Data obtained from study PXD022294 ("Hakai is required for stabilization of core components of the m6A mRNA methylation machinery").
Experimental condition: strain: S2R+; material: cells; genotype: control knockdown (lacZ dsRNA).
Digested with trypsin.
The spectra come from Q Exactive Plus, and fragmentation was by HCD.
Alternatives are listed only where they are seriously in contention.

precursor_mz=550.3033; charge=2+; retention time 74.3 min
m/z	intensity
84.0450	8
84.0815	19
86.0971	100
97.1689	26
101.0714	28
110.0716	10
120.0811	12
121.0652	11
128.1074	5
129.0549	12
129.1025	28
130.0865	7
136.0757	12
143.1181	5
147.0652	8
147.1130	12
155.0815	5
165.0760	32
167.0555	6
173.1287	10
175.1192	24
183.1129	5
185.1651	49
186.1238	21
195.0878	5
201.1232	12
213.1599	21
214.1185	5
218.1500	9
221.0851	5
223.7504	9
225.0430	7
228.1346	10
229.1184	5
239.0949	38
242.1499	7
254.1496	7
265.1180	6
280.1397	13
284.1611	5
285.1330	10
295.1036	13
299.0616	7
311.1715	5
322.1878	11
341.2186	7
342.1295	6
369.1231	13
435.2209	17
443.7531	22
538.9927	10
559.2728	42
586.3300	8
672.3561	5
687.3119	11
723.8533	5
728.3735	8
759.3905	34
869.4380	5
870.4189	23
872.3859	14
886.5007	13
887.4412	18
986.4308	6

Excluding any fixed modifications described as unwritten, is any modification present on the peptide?
None to report.

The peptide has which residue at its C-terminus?
It is lysine (K).

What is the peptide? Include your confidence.
  VLQSLPEDAK (confident)

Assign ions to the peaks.
84.0450 imm(E-H2O), 84.0815 imm(K-NH3), 86.0971 imm(L/I), 101.0714 imm(Q), 129.1025 y1-H2O, 130.0865 y1-NH3, 147.1130 y1, 185.1651 a2, 201.1232 y2-NH3, 213.1599 b2, 218.1500 y2, 242.1499 internal LQ, 280.1397 y5++, 341.2186 b3, 342.1295 internal PED, 435.2209 y8-H2O++, 559.2728 y5, 672.3561 y6, 759.3905 y7, 869.4380 y8-H2O, 870.4189 y8-NH3, 887.4412 y8

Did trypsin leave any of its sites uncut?
None present.

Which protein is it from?
Bifunctional glutamate/proline--tRNA ligase (GluProRS, P28668), residues 159 to 168.

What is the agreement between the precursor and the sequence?
With a calculated m/z of 550.3033, the error comes to 0.0 ppm.